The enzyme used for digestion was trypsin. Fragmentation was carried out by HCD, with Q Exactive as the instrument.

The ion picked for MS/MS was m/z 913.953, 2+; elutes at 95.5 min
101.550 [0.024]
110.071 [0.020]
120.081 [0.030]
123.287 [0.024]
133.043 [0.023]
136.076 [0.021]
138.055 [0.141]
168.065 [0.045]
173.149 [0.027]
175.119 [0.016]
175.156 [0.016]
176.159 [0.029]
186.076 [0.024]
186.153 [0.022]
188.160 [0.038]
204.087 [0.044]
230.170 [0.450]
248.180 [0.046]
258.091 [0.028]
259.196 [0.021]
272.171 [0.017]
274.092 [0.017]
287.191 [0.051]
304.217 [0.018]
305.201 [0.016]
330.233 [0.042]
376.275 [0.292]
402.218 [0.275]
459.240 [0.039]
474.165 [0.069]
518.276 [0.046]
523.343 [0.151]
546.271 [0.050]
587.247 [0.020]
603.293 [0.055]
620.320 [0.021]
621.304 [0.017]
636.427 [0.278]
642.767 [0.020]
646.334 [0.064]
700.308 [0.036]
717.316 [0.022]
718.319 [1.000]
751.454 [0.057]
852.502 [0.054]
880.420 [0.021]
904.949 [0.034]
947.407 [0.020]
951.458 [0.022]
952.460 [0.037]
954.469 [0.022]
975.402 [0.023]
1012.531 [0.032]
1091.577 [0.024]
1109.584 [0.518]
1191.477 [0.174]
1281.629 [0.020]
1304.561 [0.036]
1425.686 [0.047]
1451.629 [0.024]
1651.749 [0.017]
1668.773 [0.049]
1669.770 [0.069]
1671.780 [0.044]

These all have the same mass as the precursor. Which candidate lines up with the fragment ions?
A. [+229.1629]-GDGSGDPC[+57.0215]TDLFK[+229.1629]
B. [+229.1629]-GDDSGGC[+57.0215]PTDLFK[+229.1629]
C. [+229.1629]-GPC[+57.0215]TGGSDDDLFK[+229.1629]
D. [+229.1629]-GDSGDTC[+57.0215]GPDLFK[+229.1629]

A: [+229.1629]-GDGSGDPC[+57.0215]TDLFK[+229.1629]. Matched ions (b and y): 19 for A, 14 for B, 8 for C and 12 for D.

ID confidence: very strong, 99%
What each peak is:
ion	m/z
b6	718.319
y7	1109.584
whole tag	230.170
y1	376.275
y3	636.427
b2	402.218
b10	1191.477
y2	523.343
internal DPC[+57.0215]T	474.165
y4	751.454
b5	603.293
y5	852.502
b1	287.191
b4	546.271
y11	1425.686
a4	518.276
b3	459.240
b6-H2O	700.308
b11	1304.561
precursor-H2O^2	904.949
y6	1012.531
imm. F	120.081
internal PC[+57.0215]	258.091
b12	1451.629
y7-H2O	1091.577
b8	975.402
imm. C(cam)	133.043
a1	259.196
y9	1281.629
internal PC[+57.0215]TDL	587.247
a8	947.407